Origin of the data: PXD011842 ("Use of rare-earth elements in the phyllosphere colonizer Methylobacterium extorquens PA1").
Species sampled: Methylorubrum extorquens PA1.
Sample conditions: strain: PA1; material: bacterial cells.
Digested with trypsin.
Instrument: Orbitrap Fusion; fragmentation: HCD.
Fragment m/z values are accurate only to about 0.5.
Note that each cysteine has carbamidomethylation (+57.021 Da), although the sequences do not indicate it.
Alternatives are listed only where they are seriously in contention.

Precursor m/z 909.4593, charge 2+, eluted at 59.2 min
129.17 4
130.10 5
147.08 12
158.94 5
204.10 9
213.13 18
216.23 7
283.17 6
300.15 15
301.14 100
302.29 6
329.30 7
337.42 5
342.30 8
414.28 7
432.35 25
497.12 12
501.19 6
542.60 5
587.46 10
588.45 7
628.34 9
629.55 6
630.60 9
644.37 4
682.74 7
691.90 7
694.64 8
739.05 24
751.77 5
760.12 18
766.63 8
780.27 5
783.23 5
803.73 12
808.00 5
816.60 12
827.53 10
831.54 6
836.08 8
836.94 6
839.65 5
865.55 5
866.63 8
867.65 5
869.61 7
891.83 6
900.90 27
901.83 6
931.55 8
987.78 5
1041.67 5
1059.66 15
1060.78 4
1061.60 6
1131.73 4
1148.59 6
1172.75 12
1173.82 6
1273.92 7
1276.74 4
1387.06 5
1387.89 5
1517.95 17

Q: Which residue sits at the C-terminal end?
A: K (lysine).

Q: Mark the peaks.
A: 147.08 [y1+ +K]; 204.10 [y2+ +G]; 301.14 [y3+ +P]; 432.35 [y4+ +M]; 831.54 [y7+ +NWV]; 1061.60 [y9+ +DD]; 1148.59 [y10+ +S]; 739.05 [y13++ +LSK]; 803.73 [y14++ +E]; 213.13 [b2+ +LV]; 342.30 [b3+ +E]; 129.17 [y1-H2O+]; 130.10 [y1-NH3+]; 283.17 [y3-H2O+]; 414.28 [y4-H2O+]; 827.53 [b15-H2O++]; 158.94 [Imm-W]

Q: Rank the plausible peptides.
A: LVELSKSDDNWVMPGK
Posterior probability: 99%